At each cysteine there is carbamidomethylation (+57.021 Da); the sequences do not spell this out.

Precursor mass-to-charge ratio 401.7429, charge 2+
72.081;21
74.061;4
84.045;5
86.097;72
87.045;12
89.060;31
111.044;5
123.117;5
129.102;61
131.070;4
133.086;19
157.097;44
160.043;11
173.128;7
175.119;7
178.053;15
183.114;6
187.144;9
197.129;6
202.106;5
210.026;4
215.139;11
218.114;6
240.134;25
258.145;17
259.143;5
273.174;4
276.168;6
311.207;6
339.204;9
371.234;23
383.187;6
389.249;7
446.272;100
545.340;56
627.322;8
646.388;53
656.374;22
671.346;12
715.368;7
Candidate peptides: {"[Carbamyl]-LTVGLTR": "90%"}
Formula: C34H63N11O11; Theoretical neutral mass: 801.4709 Da; Mass error: +0.5 ppm; Explained intensity: 70%; Protein match: Fibronectin (FN1, P02751); Location: 1029-1035; Taxon: Homo sapiens; Neutral mass: 801.471 Da; Residues the ladder does not order: none
What each peak is: 72.081 -> Imm-V, 74.061 -> Imm-T, 86.097 -> Imm-L/I, 129.102 -> a1, 157.097 -> b1, 175.119 -> y1, 187.144 -> int(LT-28), 197.129 -> int(LT-18), 215.139 -> int(LT), 240.134 -> b2-18, 258.145 -> b2, 259.143 -> y2-17, 273.174 -> y5^2, 276.168 -> y2, 339.204 -> b3-18, 389.249 -> y3, 446.272 -> y4, 545.340 -> y5, 646.388 -> y6

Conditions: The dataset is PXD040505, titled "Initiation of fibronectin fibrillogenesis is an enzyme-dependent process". Derived from Homo sapiens. Proteins reduced with DTT, alkylated with iodoacetamide, trypsin digested in solution or in gel; C18 desalting; reverse-phase nanoLC on a Reprosil capillary; Q Exactive Plus or HF, positive mode, top 10 or top 18 HCD; MaxQuant or Andromeda search with lysine oxidation as a variable modification. Proteolysis: trypsin. Frag. method: HCD.